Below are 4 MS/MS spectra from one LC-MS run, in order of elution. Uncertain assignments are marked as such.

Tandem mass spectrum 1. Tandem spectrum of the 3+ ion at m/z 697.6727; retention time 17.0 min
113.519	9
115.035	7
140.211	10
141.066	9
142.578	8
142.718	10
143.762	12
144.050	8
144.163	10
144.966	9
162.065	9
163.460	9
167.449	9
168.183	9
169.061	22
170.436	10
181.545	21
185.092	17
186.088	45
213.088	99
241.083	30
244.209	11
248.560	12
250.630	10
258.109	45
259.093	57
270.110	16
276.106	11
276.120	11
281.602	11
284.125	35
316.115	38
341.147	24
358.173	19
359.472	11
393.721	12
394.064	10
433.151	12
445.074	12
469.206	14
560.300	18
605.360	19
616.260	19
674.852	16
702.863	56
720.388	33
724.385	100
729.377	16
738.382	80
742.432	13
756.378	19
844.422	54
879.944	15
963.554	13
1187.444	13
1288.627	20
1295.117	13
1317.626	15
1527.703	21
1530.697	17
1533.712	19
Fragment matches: 276.120 = y2; 616.260 = y6; 605.360 = b3; 720.388 = b4; 702.863 = b10^2; 738.382 = b11^2; 844.422 = b13^2; 879.944 = b14^2; 258.109 = y2-H2O; 259.093 = y2-NH3; 316.115 = y3-NH3; 729.377 = b11-H2O^2; 284.125 = int. APD; 341.147 = int. GAPD; 358.173 = int. QTGA; 469.206 = int. PDAGQ
ID: K(tmtpro)GDDQNRQTGAPDAGQE
Estimated probability: 80%
Alternative assignments: (tmtpro)-KGDDQNRQTGAPDAGQE 10%

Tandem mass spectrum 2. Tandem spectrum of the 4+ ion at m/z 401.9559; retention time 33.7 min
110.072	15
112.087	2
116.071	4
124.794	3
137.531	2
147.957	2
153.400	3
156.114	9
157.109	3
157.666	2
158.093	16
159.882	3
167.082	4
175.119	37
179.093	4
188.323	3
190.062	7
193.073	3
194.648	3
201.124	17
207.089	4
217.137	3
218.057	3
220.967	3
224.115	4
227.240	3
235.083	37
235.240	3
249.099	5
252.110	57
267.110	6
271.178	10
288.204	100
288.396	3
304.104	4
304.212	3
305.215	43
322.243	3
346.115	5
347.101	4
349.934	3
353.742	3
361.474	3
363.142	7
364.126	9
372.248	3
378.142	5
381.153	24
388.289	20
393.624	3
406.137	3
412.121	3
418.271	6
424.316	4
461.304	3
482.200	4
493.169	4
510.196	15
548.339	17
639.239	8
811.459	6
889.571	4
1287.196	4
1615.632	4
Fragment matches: 175.119 = y1; 288.204 = y2; 418.271 = y4^2; 252.110 = b2; 381.153 = b3; 510.196 = b4; 639.239 = b5; 157.109 = y1-H2O; 158.093 = y1-NH3; 271.178 = y2-NH3; 235.083 = b2-NH3; 363.142 = b3-H2O; 364.126 = b3-NH3; 493.169 = b4-NH3; 224.115 = a2; 482.200 = a4; 249.099 = int. HE-H2O; 267.110 = int. HE; 548.339 = int. K(tmtpro)D; 110.072 = imm H; 112.087 = imm R-NH3; 305.215 = intact tag
ID: NHEEEMK(tmtpro)DLR
Estimated probability: 99%
Alternative assignments: none
Calculated mass: 1603.7949 Da
Matched intensity: 70%
Cleavages seen: 7 of 9
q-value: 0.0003
Order not shown by the fragments: N1-H2, K7-D8

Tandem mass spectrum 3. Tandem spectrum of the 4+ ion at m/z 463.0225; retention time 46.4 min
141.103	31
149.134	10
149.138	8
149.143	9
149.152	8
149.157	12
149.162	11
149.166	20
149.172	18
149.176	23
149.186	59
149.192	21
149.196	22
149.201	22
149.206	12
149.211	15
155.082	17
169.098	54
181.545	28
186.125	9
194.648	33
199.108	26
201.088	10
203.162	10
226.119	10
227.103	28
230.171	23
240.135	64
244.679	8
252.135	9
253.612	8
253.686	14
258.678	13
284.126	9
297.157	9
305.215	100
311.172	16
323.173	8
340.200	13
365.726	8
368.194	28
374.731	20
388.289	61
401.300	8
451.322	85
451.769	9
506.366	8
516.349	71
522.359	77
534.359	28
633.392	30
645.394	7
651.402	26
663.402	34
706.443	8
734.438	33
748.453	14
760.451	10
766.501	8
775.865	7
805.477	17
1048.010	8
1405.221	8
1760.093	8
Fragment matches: 451.322 = y1; 522.359 = y2; 651.402 = y3; 748.453 = y4; 374.731 = y4^2; 805.477 = y5; 534.359 = b2; 663.402 = b3; 734.438 = b4; 451.769 = b6^2; 633.392 = y3-H2O; 365.726 = y4-H2O^2; 516.349 = b2-H2O; 258.678 = b2-H2O^2; 645.394 = b3-H2O; 506.366 = a2; 706.443 = a4; 226.119 = int. AGP; 240.135 = int. APA; 284.126 = int. GPE; 297.157 = int. AAGP; 311.172 = int. APAA; 368.194 = int. PAAAG; 305.215 = intact tag
ID: K(tmtpro)TEAPAAAGPEAK(tmtpro)
Estimated probability: 95%
Alternative assignments: none
Calculated mass: 1848.0602 Da
Matched intensity: 50%
Cleavages seen: 9 of 12
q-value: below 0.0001
Order not shown by the fragments: K1-T2, P5-A6

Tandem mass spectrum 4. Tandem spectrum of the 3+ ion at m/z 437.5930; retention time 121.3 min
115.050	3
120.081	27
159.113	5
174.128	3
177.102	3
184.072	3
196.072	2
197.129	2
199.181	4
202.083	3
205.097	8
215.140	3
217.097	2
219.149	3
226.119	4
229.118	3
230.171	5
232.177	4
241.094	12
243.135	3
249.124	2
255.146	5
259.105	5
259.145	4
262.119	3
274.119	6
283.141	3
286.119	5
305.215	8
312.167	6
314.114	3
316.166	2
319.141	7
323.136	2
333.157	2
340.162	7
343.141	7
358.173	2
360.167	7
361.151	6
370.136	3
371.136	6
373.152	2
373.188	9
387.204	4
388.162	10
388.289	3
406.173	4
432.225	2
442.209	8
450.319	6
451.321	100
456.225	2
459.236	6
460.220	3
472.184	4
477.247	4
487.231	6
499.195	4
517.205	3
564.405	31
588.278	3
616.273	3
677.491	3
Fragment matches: 451.321 = y1; 564.405 = y2; 677.491 = y3; 205.097 = b2; 262.119 = b3; 319.141 = b4; 406.173 = b5; 388.162 = b5-H2O; 487.231 = b6-H2O; 616.273 = b7-H2O; 177.102 = a2; 115.050 = int. GG; 184.072 = int. GGS-H2O; 202.083 = int. GGS; 215.140 = int. EL-CO; 229.118 = int. VE; 243.135 = int. EL; 259.105 = int. GGGS; 120.081 = imm F; 305.215 = intact tag
ID: FGGGSVELLK(tmtpro)
Estimated probability: 99%
Alternative assignments: none
Calculated mass: 1309.7566 Da
Matched intensity: 55%
Cleavages seen: 7 of 9
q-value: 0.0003
Order not shown by the fragments: F1-G2, V6-E7

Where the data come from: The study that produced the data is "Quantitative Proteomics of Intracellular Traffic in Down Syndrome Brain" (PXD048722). Sample origin: Mus musculus. Sample conditions: strain: Ts65Dn x B6C3F1 offspring; material: cerebral cortex synaptic fraction; extract: Triton-insoluble synaptic fraction. Cleaved with trypsin. The instrument used was Orbitrap Fusion.